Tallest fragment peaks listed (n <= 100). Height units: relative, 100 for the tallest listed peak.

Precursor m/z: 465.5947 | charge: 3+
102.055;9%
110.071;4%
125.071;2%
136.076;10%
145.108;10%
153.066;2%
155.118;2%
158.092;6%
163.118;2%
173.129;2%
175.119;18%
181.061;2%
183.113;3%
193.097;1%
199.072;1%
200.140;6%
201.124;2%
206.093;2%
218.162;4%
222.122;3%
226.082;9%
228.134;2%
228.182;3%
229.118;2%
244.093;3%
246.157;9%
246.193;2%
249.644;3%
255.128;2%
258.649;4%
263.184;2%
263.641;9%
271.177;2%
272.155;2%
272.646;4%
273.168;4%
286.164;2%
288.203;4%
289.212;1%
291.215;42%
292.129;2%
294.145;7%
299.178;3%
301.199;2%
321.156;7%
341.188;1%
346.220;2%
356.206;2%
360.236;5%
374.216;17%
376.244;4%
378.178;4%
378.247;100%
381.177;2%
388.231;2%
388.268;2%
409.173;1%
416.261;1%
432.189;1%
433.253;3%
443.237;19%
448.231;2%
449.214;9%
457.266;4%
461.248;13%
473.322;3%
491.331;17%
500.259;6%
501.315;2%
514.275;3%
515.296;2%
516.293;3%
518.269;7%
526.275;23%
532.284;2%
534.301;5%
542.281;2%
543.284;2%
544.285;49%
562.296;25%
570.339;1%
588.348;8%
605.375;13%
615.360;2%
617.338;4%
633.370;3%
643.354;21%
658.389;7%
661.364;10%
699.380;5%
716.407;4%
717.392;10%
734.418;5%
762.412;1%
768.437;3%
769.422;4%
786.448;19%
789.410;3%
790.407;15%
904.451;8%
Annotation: y1 +K[+144.1021] (291.215); y2 +S (378.247); y3 +L (491.331); y4 +N (605.375); y5 +E (734.418); b1 +[+144.1021]-T (246.157); b2 +Q (374.216); b3 +S (461.248); b4 +T (562.296); b5 +V (661.364); b6 +E (790.407); b7 +N (904.451); y2-18 (360.236); y3-18 (473.322); y4-17 (588.348); y5-18 (716.407); y5-17 (717.392); b2-18 (356.206); b3-18 (443.237); b4-18 (544.285); b5-18 (643.354); a1 (218.162); a2 (346.220); a3 (433.253); a4 (534.301); a5 (633.370); a6 (762.412); internal-TV-28 (173.129); internal-TV-18 (183.113); internal-NL-28 (200.140); internal-TV (201.124); internal-EN-18 (226.082); internal-NL (228.134); internal-VE (229.118); internal-EN (244.093); imm E (102.055); cleaved tag (145.108)
First choice: [+144.1021]-TQSTVENLSK[+144.1021]
Probability: 99%
Molecular formula: C53[13C]6H103N15[15N]2O21 | Precursor error: -2.4 ppm | Explained intensity: 65% | Bonds covered: 9 of 9 | Observed mass: 1393.762 Da | Residues whose order the peaks leave open: none

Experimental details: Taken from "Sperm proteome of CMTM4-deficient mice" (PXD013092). Origin (species): Mus musculus. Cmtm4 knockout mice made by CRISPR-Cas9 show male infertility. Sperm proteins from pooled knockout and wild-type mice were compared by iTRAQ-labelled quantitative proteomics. Experimental condition: material: sperm; itraq mix: Cmtm4 knockout and wild type. The protein sample was treated with trypsin for digestion. Measured on Q Exactive.